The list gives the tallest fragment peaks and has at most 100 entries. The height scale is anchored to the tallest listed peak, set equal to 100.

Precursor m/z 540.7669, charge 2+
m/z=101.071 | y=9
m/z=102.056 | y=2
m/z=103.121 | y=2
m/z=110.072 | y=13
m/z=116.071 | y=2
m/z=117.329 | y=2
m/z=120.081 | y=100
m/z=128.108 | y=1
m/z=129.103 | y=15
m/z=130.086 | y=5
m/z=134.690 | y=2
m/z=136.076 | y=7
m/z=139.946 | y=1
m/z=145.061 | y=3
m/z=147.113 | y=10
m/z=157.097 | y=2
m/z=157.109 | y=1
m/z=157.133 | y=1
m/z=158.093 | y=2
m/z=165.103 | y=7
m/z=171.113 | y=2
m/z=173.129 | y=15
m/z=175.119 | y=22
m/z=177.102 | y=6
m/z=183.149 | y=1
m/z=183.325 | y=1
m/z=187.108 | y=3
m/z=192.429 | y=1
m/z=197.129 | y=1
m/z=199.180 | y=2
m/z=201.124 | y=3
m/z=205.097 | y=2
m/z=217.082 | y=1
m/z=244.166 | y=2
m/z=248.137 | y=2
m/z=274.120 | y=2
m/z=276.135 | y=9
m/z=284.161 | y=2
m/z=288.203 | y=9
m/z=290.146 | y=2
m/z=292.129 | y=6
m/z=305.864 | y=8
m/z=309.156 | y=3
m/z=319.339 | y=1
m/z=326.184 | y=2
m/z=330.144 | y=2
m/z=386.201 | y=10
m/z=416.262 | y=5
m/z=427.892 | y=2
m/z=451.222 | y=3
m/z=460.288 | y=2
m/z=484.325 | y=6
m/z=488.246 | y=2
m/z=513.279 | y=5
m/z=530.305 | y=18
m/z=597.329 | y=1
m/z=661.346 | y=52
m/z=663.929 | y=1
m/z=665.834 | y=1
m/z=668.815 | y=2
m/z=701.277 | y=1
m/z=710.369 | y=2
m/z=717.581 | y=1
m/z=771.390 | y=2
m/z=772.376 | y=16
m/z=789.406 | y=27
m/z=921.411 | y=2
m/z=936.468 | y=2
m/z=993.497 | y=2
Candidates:
  SGFQMNQLR: 99%
Mods: none
Molecular formula: C45H73N15O14S
Precursor error: +1.0 ppm
Organism: Homo sapiens
Measured neutral mass: 1079.519 Da
Specificity: one end was not made by the enzyme
Stretches of unproven order: none
Ion assignments:
m/z 101.071: Imm-Q
m/z 120.081: Imm-F
m/z 145.061: b_2+
m/z 157.109: y_1-H2O+
m/z 158.093: y_1-NH3+
m/z 175.119: y_1+
m/z 177.102: internal-GF-CO
m/z 205.097: internal-GF
m/z 248.137: internal-FQ-CO
m/z 274.120: b_3-H2O+
m/z 276.135: internal-FQ
m/z 288.203: y_2+
m/z 292.129: b_3+
m/z 416.262: y_3+
m/z 513.279: y_4-NH3+
m/z 530.305: y_4+
m/z 661.346: y_5+
m/z 772.376: y_6-NH3+
m/z 789.406: y_6+
m/z 936.468: y_7+
m/z 993.497: y_8+

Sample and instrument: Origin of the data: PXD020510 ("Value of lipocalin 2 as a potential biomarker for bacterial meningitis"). The sample was obtained from Homo sapiens. Sample conditions: material: cerebrospinal fluid. Cleaved with trypsin. The instrument in this experiment was Q Exactive HF.